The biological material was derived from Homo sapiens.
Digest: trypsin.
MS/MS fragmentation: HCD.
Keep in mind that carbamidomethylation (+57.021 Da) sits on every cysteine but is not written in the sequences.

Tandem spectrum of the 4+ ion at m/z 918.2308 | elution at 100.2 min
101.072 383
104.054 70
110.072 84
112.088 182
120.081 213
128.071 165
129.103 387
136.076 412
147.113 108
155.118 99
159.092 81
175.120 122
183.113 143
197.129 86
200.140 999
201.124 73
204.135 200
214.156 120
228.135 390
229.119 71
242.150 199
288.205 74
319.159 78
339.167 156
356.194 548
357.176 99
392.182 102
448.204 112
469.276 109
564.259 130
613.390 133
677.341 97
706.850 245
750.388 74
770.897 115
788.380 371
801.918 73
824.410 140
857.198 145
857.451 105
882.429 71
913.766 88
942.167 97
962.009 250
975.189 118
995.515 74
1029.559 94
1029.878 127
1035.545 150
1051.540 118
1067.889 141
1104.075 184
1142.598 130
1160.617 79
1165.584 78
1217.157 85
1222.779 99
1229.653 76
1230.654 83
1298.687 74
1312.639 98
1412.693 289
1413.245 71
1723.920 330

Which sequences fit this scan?
- NLQLDYVDLYLIHFPVSVKPGEEVIPKDEN[Deamidated]GK (99%)

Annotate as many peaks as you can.
101.07 imm Q, 110.07 imm H, 120.08 imm F, 129.10 y1-18, 136.08 imm Y, 147.11 y1, 197.13 int. PV, 200.14 a2, 201.12 int. LD-28, 204.14 y2, 214.16 int. LQ-28, 228.14 b2, 229.12 int. LD, 242.15 int. LQ, 319.16 y3, 339.17 b3-17, 356.19 b3, 357.18 int. QLD, 392.18 int. LDY, 448.20 y4, 469.28 b4, 706.85 y13^2, 770.90 y14^2, 788.38 y7, 942.17 y25^3, 962.01 y18^2, 975.19 y26^3, 1035.55 y19^2, 1067.89 y28^3, 1104.08 y20^2, 1160.62 y21^2, 1217.16 y22^2, 1298.69 y23^2, 1412.69 y13

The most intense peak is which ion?
The m/z 200.140 peak is a2, meaning the first 2 residues (NL), charge 1+, minus CO.